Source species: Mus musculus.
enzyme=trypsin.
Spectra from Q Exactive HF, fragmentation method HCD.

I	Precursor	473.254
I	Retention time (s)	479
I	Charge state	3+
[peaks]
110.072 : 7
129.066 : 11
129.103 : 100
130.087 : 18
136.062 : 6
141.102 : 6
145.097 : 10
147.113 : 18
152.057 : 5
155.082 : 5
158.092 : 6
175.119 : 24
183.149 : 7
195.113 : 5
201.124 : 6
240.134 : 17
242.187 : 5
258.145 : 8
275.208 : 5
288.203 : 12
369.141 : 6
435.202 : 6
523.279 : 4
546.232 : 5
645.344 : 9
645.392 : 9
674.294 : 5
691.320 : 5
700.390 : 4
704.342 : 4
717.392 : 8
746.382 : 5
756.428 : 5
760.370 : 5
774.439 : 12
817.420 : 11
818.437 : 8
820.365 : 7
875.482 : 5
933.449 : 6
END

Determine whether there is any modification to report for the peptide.
Yes, carbamidomethylation on C9.

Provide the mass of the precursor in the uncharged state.
The value is 1416.740 Da, the product of (m/z − 1.00728) and 3.

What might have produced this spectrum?
KVEKLEQQC(+57.02)QK (0.99)

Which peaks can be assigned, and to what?
y1 at 147.11, y3 at 435.20, y5 at 691.32, y6 at 820.37, y7 at 933.45, y1-H2O at 129.10, y1-NH3 at 130.09, y2-NH3 at 258.15, y4-NH3 at 546.23, y5-NH3 at 674.29

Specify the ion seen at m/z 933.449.
Ion: y7. m/z: 933.449. Corresponds to the last 7 residues (LEQQCQK), charge 1+.